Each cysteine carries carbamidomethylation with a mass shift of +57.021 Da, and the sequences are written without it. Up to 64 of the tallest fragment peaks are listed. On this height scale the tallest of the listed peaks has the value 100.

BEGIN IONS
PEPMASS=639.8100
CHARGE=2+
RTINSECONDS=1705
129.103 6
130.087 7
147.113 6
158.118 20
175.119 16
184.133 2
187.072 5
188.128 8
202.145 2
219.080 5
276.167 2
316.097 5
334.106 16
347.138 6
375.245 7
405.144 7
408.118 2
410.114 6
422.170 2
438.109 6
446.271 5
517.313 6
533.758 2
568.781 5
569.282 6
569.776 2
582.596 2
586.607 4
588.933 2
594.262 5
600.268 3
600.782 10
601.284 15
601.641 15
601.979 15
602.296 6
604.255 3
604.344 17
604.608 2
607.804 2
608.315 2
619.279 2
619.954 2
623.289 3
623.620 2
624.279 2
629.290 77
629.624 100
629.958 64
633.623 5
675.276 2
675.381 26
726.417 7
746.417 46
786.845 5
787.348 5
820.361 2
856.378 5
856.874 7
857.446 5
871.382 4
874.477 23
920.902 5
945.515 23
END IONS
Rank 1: GEM[Oxidation]AQAASAAVTR
Certainty: 99%
Modified residues: oxidation on M3
Calculated mass: 1277.6034 Da
Precursor mass error: +1.6 ppm
Share of listed intensity explained: 31%
Protein: Valine--tRNA ligase (VARS1, P26640)
Measured neutral mass: 1277.605 Da
Residues whose order the peaks leave open: G1-E2, A10-V11
Annotation: 175.119 = y1, 276.167 = y2, 446.271 = y4, 517.313 = y5, 604.344 = y6, 675.381 = y7, 746.417 = y8, 874.477 = y9, 945.515 = y10, 187.072 = b2, 334.106 = b3, 405.144 = b4, 675.276 = b7, 857.446 = y9-NH3, 602.296 = y12-H2O²⁺, 316.097 = b3-H2O, 347.138 = int(M[Oxidation]AQ)

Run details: Sample: Homo sapiens. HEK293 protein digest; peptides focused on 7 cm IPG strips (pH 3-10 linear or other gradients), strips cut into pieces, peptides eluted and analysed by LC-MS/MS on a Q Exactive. Recorded for this sample: run type: fraction series; strain: HEK293; material: cells; dose: 250 µg peptide; fraction: 05. Peptides were fragmented with HCD.